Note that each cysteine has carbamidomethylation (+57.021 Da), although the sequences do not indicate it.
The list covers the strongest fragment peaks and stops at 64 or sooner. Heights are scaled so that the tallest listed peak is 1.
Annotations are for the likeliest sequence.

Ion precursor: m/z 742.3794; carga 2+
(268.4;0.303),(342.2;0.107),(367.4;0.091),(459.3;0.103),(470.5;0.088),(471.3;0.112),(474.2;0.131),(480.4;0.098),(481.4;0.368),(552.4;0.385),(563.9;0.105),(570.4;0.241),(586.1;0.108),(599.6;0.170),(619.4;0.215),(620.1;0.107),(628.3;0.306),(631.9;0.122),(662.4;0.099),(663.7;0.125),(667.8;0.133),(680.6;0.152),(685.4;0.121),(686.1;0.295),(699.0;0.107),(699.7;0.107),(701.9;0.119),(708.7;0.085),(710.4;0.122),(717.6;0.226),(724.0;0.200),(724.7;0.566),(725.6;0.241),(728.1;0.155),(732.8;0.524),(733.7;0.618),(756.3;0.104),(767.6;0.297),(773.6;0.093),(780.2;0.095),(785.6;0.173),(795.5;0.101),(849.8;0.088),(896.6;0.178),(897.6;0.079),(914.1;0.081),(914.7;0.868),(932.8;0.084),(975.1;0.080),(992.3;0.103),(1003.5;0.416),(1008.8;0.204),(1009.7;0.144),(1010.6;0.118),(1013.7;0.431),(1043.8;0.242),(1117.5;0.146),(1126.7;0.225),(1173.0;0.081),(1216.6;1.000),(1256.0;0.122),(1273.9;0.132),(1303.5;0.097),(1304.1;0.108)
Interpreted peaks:
m/z 268.4: y2
m/z 367.4: y3
m/z 471.3: b4
m/z 481.4: y4
m/z 552.4: y5
m/z 563.9: y10^2
m/z 570.4: b5
m/z 628.3: y11^2
m/z 680.6: y6
m/z 717.6: b6
m/z 733.7: p-H2O^2
m/z 767.6: y7
m/z 896.6: y8-H2O
m/z 914.7: y8
m/z 1003.5: b9
m/z 1013.7: y9
m/z 1117.5: b10
m/z 1126.7: y10
m/z 1216.6: b11
Peptide candidates:
1. DIELVM[Oxidation]SQANVSR[Label:13C(6)] [0.99]
Modifications: oxidation on M6 and a heavy SILAC label on R13
Elemental formula: C54[13C]6H104N18O23S
Share of listed intensity explained: 50%
Bonds covered: 10 of 12
Protein match: Nascent polypeptide-associated complex subunit alpha (Naca, Q60817)
Protein positions: 180-192
Organism: Mus musculus
Precursor neutral mass: 1482.744 Da
Order not fixed by the main ion series: D1-I2, S12-R13

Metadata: The biological material was derived from Mus musculus. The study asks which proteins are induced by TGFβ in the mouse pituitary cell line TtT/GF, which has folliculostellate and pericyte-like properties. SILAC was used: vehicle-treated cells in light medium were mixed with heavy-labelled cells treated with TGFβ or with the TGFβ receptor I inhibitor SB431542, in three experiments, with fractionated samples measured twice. Sample details: strain: TtT/GF; material: cultured cells; silac mix: vehicle (light) and TGFβ (heavy); fraction: fraction 2. Protease used: trypsin. Data were collected on LTQ Orbitrap. Low-resolution MS/MS; allow 0.5 m/z on fragment masses.